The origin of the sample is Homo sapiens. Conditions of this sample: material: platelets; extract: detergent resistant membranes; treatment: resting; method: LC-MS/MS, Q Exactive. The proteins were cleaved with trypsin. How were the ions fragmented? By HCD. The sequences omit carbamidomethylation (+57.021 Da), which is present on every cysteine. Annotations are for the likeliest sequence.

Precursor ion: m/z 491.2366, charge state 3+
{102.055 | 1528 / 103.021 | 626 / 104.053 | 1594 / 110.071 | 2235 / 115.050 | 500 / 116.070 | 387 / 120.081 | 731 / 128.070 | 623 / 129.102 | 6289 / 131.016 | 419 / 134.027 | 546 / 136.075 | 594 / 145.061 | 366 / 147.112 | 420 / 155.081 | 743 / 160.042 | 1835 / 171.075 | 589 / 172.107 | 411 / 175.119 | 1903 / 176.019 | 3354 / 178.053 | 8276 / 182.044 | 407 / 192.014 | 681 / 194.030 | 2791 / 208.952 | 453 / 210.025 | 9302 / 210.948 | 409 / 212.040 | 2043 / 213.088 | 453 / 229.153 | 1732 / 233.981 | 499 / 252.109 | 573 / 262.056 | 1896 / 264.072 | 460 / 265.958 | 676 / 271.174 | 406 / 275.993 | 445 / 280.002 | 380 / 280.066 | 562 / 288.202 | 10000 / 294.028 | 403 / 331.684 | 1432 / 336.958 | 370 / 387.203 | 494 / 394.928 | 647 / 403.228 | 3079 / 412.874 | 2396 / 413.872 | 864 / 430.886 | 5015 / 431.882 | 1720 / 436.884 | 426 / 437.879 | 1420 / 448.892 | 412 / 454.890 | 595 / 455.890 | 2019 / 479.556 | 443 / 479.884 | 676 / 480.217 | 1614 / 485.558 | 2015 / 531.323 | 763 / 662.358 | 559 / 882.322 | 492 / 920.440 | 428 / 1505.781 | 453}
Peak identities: {"y1 +R": 175.12, "y2 +L": 288.20, "y3 +D": 403.23, "y4 +K": 531.32, "y5 +M": 662.36, "y5²⁺": 331.68, "y7 +EE": 920.44, "b1 +(carb)-K": 172.11, "y2-NH3": 271.17, "y6-H2O²⁺": 387.20, "p-NH3³⁺": 485.56, "immonium E": 102.06, "immonium M": 104.05, "immonium H": 110.07}
Potential peptides: {"(carb)-KNHEEEMKDLR": "99%"}
PTMs: carbamylation on the N-terminus; Monoisotopic mass: 1470.6885 Da; Bond coverage: 7 of 10; Observed mass: 1470.688 Da; Residues the ladder does not order: N2-E4